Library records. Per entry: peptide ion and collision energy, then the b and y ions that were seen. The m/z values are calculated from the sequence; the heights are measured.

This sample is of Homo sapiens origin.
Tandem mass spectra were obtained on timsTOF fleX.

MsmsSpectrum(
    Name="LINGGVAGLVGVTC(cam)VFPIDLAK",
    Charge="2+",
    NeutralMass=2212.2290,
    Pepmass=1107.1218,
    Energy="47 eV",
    moz=[894.541, 902.535, 951.562, 1050.631, 1062.565, 1163.613],
    intensity=[74, 63, 80, 80, 48, 100],
    ion=["b(10)", "y(8)", "b(11)", "b(12)", "y(9)", "y(10)"]
)

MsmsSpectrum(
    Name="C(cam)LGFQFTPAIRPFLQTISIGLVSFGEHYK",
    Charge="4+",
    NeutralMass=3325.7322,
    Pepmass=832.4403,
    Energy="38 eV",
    moz=[753.339, 839.944, 854.387, 867.400, 939.490, 951.439, 966.468, 996.032, 1018.546, 1039.548, 1079.552, 1096.597, 1124.601, 1136.573, 1153.139, 1336.690],
    intensity=[40, 35, 50, 54, 48, 32, 100, 65, 75, 75, 40, 52, 71, 43, 88, 35],
    ion=["b(6)", "y(15)²⁺", "b(7)", "y(7)", "b(16)²⁺", "b(8)", "y(8)", "b(17)²⁺", "y(18)²⁺", "b(18)²⁺", "y(9)", "y(19)²⁺", "b(20)²⁺", "y(10)", "y(20)²⁺", "y(12)"]
)

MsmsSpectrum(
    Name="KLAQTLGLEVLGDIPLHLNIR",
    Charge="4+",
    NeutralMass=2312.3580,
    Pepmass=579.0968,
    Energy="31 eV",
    moz=[862.526, 954.562, 956.567, 975.610, 1053.630],
    intensity=[58, 88, 81, 100, 96],
    ion=["y(7)", "b(9)", "b(18)²⁺", "y(8)", "b(10)"]
)

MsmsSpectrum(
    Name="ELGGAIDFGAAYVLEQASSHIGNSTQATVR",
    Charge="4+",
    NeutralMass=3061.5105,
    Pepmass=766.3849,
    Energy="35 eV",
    moz=[778.892, 803.393, 843.414, 860.415, 876.453, 899.956, 931.452, 933.475, 949.490, 1002.489, 1031.022, 1046.559, 1066.540, 1094.039, 1102.059, 1264.621],
    intensity=[26, 45, 35, 54, 47, 72, 39, 8, 48, 100, 39, 7, 41, 46, 26, 8],
    ion=["y(15)²⁺", "b(8)", "y(16)²⁺", "b(9)", "y(8)", "y(17)²⁺", "b(10)", "y(9)", "y(18)²⁺", "b(11)", "y(19)²⁺", "y(10)", "y(20)²⁺", "b(22)²⁺", "y(21)²⁺", "b(13)"]
)

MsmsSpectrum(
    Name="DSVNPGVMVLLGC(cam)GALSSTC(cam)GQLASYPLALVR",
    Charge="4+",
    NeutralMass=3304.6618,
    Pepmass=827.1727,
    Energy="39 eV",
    moz=[416.178, 800.361, 831.509, 899.429, 918.488, 918.541, 989.578, 1012.513, 1091.043, 1102.662, 1125.597, 1182.619],
    intensity=[100, 64, 65, 12, 58, 99, 87, 35, 42, 28, 34, 16],
    ion=["b(4)", "b(8)", "y(7)", "b(9)", "y(17)²⁺", "y(8)", "y(9)", "b(10)", "y(21)²⁺", "y(10)", "b(11)", "b(12)"]
)

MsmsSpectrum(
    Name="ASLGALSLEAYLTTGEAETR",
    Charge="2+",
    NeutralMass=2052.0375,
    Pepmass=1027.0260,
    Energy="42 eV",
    moz=[864.406, 913.499, 977.490, 1076.562, 1140.553, 1189.646, 1211.590],
    intensity=[100, 58, 70, 44, 61, 39, 10],
    ion=["y(8)", "b(10)", "y(9)", "b(11)", "y(10)", "b(12)", "y(11)"]
)

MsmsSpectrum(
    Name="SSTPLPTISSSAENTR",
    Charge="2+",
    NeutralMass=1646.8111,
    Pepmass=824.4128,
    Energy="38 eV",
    moz=[851.385, 964.469, 1058.536, 1065.517, 1162.570],
    intensity=[55, 100, 55, 21, 21],
    ion=["y(8)", "y(9)", "b(11)", "y(10)", "y(11)"]
)

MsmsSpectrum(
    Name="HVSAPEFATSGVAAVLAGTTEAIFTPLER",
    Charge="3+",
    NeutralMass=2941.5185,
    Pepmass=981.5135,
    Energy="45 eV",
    moz=[621.299, 839.405, 875.499, 940.452, 946.536, 999.002, 1034.521, 1075.578],
    intensity=[39, 27, 76, 68, 73, 100, 56, 22],
    ion=["b(6)", "b(8)", "y(7)", "b(9)", "y(8)", "b(21)²⁺", "b(22)²⁺", "y(9)"]
)

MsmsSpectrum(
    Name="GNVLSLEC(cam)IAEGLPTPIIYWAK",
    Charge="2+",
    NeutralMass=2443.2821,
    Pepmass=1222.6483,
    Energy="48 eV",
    moz=[873.413, 890.513, 986.498, 1057.535, 1088.614, 1186.577, 1258.719],
    intensity=[70, 100, 33, 34, 66, 16, 79],
    ion=["b(8)", "y(7)", "b(9)", "b(10)", "y(9)", "b(11)", "y(11)"]
)

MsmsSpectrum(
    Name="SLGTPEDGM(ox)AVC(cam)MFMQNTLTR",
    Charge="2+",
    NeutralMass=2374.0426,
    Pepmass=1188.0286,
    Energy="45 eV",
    moz=[863.440, 904.372, 975.409, 1010.509, 1074.477],
    intensity=[38, 93, 100, 79, 52],
    ion=["y(7)", "b(9)", "b(10)", "y(8)", "b(11)"]
)

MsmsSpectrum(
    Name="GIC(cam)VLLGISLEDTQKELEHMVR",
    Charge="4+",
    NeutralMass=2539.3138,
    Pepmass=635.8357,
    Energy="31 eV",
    moz=[857.925, 942.978, 999.520, 1000.024, 1056.062],
    intensity=[58, 31, 78, 71, 100],
    ion=["y(14)²⁺", "y(16)²⁺", "y(17)²⁺", "b(18)²⁺", "y(18)²⁺"]
)

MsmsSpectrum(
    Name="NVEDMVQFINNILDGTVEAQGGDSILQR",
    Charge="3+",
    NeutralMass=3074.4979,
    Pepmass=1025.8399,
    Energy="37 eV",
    moz=[788.426, 829.921, 845.448, 963.424, 973.506, 1076.508, 1173.586],
    intensity=[52, 20, 45, 76, 41, 36, 100],
    ion=["y(7)", "y(16)²⁺", "y(8)", "b(8)", "y(9)", "b(9)", "y(11)"]
)